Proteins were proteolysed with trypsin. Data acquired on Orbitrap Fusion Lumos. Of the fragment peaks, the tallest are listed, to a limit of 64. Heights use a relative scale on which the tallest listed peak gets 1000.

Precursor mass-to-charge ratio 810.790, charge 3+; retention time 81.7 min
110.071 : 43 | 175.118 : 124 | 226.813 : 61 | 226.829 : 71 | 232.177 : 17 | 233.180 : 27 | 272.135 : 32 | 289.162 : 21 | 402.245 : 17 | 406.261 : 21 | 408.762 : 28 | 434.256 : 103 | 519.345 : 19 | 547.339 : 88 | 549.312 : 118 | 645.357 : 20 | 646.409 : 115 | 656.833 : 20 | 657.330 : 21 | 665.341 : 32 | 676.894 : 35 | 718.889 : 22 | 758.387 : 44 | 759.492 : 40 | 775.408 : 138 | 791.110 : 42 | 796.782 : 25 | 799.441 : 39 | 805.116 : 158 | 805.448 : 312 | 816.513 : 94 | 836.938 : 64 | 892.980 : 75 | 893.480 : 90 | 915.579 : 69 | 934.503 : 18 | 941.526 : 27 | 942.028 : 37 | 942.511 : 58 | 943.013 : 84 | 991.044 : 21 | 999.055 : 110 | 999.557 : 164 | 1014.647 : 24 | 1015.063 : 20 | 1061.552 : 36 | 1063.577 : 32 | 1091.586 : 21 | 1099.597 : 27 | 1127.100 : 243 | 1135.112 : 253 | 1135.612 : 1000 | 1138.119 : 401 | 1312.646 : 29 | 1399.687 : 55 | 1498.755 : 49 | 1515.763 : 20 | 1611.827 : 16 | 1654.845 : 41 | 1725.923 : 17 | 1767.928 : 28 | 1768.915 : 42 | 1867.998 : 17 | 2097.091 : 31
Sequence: (+304.21)-ELVLGVVSHNFRPEFINR
How sure: confident, 99%
Mods: a TMTpro tag on the N-terminus
Chemical formula: C105[13C]7H177N29[15N]2O29
Monoisotopic mass: 2429.3504 Da
Measured neutral mass: 2429.348 Da
Fragment matches: 110.07 imm(H); 175.12 y1+; 272.14 y2-NH3+; 289.16 y2+; 402.25 y3+; 406.26 a1+; 434.26 b1+; 519.35 a2+; 547.34 b2+; 549.31 y4+; 646.41 b3+; 656.83 y10-NH3++; 657.33 y10-NH3++ iso1; 665.34 y10++; 676.89 b10++; 758.39 y12++; 759.49 b4+; 775.41 y6+; 805.12 p-NH3+++; 805.45 p-NH3+++ iso1; 816.51 b5+; 892.98 y15++; 893.48 y15++ iso1; 915.58 b6+; 941.53 b14++; 942.03 b14++ iso1; 942.51 y16++; 943.01 y16++ iso1; 999.06 y17++; 999.56 y17++ iso1; 1014.65 b7+; 1015.06 b15++; 1061.55 y8-NH3+; 1312.65 y10-NH3+; 1399.69 y11-NH3+; 1498.76 y12-NH3+; 1654.85 y14-NH3+; 1767.93 y15-NH3+